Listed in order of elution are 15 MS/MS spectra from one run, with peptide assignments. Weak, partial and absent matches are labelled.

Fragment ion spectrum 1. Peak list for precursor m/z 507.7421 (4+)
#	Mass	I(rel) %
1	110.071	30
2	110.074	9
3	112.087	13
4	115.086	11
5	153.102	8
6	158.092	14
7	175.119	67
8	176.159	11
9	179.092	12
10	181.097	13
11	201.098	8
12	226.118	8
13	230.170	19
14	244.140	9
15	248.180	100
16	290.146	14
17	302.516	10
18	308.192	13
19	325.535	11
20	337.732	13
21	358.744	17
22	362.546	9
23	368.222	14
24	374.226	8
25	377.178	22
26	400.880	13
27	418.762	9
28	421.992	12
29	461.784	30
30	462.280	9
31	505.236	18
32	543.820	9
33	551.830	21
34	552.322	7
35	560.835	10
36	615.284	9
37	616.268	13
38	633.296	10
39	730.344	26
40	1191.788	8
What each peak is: none made
Best hit: not identified

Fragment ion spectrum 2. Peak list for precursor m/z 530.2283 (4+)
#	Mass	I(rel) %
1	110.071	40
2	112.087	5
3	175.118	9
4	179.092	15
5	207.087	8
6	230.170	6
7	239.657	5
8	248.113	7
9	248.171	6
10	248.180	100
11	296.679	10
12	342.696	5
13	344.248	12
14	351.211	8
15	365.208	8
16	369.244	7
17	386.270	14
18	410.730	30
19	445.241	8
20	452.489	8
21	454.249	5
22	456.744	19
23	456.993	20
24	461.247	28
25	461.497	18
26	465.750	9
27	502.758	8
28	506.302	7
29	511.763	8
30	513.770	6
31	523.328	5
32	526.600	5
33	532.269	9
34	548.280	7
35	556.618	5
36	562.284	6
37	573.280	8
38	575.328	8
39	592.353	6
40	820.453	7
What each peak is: none made
Best hit: none found

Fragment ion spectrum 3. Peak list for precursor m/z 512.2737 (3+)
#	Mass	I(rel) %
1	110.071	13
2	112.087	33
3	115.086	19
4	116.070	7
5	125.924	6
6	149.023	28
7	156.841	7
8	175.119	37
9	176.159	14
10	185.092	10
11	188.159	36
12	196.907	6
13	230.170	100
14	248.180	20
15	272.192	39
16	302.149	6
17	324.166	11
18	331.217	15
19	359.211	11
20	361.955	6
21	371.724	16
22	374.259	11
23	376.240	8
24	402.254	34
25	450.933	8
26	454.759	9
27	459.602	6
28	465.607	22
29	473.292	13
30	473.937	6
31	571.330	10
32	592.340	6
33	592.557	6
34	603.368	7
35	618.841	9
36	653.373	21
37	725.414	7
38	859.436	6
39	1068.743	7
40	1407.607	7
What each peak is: none made
Best hit: no confident match

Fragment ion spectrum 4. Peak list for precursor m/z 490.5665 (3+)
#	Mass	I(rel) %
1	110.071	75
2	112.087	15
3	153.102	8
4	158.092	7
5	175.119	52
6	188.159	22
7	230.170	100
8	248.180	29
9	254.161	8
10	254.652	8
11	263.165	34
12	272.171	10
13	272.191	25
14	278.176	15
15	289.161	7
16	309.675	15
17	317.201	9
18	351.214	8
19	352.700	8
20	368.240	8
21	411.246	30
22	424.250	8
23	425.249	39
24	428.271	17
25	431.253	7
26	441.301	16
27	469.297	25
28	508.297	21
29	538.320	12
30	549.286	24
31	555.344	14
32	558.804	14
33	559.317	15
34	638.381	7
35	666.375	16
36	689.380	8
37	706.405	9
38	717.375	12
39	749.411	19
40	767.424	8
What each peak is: none made
Best hit: unknown

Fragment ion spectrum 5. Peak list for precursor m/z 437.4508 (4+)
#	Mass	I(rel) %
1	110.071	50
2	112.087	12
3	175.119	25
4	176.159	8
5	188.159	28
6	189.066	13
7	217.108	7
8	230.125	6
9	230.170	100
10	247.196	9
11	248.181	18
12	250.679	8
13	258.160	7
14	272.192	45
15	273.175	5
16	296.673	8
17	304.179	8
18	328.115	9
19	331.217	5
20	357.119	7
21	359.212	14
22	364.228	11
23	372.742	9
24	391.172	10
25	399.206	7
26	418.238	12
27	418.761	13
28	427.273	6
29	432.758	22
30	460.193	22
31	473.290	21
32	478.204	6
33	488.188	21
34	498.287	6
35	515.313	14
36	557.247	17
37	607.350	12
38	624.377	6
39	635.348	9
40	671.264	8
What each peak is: none made
Best hit: unknown

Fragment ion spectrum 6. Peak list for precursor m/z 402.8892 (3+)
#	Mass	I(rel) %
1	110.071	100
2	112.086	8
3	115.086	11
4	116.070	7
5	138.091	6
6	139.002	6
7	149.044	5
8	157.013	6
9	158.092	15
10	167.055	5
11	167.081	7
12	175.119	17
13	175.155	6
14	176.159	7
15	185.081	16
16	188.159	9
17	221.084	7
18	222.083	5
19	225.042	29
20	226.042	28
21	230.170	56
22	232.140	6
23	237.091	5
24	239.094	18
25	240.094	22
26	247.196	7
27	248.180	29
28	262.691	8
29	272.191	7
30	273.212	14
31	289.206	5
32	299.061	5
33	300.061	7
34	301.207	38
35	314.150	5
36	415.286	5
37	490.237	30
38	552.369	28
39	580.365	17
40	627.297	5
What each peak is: none made
Best hit: no confident match

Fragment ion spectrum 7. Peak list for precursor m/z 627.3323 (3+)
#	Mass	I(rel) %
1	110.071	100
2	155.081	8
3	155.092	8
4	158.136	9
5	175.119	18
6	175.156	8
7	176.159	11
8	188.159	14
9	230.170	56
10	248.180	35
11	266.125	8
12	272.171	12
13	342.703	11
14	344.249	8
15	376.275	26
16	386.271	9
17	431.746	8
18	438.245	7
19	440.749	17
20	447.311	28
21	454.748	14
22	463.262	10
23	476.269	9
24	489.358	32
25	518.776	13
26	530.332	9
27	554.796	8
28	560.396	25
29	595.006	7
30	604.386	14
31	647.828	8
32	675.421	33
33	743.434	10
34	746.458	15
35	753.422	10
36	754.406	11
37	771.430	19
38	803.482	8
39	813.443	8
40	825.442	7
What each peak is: none made
Best hit: no reliable match

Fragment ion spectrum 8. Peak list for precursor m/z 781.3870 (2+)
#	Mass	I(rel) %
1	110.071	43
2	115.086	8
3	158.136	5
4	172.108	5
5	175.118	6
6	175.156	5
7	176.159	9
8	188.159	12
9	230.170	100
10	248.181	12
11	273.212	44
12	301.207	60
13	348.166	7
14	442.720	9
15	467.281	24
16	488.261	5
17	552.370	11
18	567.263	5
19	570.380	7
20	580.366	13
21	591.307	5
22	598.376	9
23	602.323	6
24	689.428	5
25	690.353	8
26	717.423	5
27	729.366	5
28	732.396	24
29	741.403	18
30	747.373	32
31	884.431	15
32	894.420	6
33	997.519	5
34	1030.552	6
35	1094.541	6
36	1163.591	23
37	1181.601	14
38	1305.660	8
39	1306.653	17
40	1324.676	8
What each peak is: none made
Best hit: unknown

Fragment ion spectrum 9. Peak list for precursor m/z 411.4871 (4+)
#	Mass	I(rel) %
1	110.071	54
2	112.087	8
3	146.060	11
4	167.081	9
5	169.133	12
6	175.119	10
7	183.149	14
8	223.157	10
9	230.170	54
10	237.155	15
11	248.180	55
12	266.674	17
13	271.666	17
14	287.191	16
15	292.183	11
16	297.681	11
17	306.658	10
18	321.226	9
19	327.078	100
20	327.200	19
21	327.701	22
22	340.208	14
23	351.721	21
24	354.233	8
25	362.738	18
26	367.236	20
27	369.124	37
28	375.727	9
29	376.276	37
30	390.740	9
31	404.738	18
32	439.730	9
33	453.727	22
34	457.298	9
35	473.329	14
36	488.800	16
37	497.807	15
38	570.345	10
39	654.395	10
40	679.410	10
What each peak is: none made
Best hit: unknown

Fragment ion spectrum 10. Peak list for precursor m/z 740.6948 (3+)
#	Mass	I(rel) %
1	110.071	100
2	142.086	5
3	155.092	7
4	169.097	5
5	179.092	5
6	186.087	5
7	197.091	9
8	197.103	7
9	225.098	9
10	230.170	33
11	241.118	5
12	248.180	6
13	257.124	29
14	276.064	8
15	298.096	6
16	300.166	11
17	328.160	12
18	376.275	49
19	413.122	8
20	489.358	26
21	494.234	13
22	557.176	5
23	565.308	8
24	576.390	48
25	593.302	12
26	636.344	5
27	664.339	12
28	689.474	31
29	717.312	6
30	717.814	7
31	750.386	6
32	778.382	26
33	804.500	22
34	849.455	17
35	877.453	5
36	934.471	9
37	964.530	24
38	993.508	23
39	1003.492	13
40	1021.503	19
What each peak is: none made
Best hit: no confident match

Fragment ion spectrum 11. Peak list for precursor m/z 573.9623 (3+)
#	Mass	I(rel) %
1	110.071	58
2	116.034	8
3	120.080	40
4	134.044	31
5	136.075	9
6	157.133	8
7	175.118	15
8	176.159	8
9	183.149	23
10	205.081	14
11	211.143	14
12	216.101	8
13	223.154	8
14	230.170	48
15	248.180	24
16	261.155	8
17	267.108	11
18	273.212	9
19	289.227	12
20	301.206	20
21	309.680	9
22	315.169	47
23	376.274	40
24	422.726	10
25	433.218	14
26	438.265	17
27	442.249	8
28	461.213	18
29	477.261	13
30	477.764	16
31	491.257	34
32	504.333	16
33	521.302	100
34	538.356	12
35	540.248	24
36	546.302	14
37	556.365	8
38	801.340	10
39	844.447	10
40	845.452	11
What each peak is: none made
Best hit: no peptide assigned

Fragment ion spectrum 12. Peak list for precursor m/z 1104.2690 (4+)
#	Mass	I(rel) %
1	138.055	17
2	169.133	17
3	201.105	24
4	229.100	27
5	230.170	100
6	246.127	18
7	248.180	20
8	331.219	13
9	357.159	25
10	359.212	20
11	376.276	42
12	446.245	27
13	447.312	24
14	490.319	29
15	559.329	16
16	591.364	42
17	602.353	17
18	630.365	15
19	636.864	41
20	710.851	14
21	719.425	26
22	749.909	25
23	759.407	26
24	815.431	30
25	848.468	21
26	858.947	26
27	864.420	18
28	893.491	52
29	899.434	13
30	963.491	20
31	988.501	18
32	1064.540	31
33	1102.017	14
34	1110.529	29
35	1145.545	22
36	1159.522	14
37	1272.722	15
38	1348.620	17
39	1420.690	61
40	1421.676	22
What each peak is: none made
Best hit: not identified

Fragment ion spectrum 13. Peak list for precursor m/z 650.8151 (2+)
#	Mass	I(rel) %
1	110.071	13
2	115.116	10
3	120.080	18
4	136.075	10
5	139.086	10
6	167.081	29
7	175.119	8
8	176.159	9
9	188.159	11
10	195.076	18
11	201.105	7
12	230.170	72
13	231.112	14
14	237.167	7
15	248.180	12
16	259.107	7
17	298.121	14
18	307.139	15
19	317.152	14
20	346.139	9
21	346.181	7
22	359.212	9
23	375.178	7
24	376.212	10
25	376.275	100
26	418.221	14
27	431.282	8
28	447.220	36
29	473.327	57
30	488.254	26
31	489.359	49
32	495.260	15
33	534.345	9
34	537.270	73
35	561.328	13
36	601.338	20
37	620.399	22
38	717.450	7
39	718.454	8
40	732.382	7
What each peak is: none made
Best hit: no peptide assigned

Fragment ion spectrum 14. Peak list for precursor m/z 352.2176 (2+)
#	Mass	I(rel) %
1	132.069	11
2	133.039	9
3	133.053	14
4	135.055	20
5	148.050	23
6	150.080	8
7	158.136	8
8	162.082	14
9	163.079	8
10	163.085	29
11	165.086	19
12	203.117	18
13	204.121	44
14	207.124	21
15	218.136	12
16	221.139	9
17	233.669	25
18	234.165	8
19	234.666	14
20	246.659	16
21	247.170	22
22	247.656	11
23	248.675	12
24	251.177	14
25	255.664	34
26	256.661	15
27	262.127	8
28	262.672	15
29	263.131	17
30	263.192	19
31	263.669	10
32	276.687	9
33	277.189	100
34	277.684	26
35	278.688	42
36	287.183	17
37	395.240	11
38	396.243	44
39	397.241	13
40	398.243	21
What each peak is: none made
Best hit: no confident match

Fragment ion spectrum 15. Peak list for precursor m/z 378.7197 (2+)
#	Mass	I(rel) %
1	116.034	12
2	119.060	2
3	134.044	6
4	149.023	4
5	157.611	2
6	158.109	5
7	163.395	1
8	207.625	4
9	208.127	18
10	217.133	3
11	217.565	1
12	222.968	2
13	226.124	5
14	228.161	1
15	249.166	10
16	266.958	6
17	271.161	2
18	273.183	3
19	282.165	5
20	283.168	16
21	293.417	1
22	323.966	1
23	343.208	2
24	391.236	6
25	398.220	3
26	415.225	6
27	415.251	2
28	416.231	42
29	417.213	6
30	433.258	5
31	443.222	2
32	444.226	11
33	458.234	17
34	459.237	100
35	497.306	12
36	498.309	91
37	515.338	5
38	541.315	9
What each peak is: none made
Best hit: unknown

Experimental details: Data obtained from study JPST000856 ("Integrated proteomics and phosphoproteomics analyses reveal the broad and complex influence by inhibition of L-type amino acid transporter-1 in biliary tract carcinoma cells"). The biological source of the sample is Homo sapiens. The sample: strain: KKU-213; material: biliary tract cancer cells; extract: IMAC phosphopeptide enrichment. The proteins had been digested by trypsin. Note that the instrument was Q Exactive.